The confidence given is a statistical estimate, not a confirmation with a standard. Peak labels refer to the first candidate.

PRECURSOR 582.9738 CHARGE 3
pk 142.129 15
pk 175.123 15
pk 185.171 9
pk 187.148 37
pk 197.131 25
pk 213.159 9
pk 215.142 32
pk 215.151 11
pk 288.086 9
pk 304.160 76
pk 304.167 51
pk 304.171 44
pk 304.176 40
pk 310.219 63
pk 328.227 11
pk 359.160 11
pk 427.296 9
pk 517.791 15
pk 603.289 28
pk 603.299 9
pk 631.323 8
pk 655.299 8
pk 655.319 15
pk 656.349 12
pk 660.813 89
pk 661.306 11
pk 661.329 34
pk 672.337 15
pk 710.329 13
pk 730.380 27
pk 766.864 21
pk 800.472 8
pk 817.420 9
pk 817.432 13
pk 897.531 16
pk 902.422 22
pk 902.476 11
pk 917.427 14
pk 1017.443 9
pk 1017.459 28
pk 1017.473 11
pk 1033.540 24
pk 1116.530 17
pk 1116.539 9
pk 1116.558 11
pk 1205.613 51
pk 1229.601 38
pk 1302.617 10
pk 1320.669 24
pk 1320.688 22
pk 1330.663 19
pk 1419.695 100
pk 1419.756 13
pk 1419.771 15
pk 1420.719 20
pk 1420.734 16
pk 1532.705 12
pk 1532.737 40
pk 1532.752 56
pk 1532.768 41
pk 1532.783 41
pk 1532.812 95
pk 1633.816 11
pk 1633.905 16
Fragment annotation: 175.123 y1 | 187.148 a2 | 197.131 b2-H2O | 213.159 int. LV | 215.142 b2 | 288.086 int. DGD | 304.160 y2 | 310.219 b3-H2O | 328.227 b3 | 427.296 b4 | 603.299 y10 2+ | 655.319 y5-NH3 | 656.349 b12-NH3 2+ | 660.813 y11 2+ | 661.306 y11 2+ 13C | 672.337 y5 | 710.329 y12 2+ | 766.864 y13 2+ | 817.420 y14 2+ | 917.427 y7-NH3 | 1033.540 y8 | 1205.613 y10 | 1302.617 y11-H2O | 1320.669 y11 | 1419.695 y12 | 1420.719 y12 13C | 1532.768 y13 | 1633.816 y14
Top candidate: LTLVDGDVYVPRDER
Estimated confidence: 99%
Formula: C76H123N21O26
Calculated monoisotopic mass: 1745.8948 Da
Error: +2.7 ppm
Intensity explained: 48%
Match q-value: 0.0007
Residues the ladder does not order: G6-D7, V8-V10, P11-D13

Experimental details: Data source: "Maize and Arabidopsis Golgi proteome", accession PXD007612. The study covers Arabidopsis thaliana and Zea mays. Digested with trypsin. Acquisition instrument: TripleTOF 5600.